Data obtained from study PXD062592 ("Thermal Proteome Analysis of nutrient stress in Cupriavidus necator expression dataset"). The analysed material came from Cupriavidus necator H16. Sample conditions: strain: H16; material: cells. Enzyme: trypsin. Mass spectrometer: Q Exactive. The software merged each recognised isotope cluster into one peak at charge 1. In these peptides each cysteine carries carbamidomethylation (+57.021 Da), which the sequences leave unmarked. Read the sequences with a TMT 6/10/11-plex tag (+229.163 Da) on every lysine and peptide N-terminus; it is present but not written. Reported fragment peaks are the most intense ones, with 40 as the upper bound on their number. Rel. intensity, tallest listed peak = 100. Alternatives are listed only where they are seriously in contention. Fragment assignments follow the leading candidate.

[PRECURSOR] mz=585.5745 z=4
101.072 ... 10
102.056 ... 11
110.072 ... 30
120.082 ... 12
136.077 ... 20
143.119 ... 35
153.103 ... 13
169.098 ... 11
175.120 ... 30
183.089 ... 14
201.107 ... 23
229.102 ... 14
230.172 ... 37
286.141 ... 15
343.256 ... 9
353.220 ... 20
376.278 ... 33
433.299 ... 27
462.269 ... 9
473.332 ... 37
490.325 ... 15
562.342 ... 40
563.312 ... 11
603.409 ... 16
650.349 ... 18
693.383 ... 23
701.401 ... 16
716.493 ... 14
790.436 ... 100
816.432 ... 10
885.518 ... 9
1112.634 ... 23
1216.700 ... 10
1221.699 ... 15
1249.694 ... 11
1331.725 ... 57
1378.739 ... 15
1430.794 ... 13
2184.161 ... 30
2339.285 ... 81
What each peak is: y1+ +R (175.120), b7+ (1216.700), b8+ +D (1331.725), b9+ +V (1430.794), y4-H2O+ (563.312), prec+ (2339.285), imm(E) (102.056), imm(Y) (136.077), whole tag (230.172)
Leading candidate: NKEGTLDDVLASGSYRR, highly likely, 90%
Formula: C94[13C]8H169N27[15N]2O33 | Monoisotopic mass: 2338.2647 Da | Precursor mass error: +1.8 ppm | Cleavages seen: 4 of 16 | Taxon: Cupriavidus necator | Order not shown by the fragments: N1-D7, L10-R16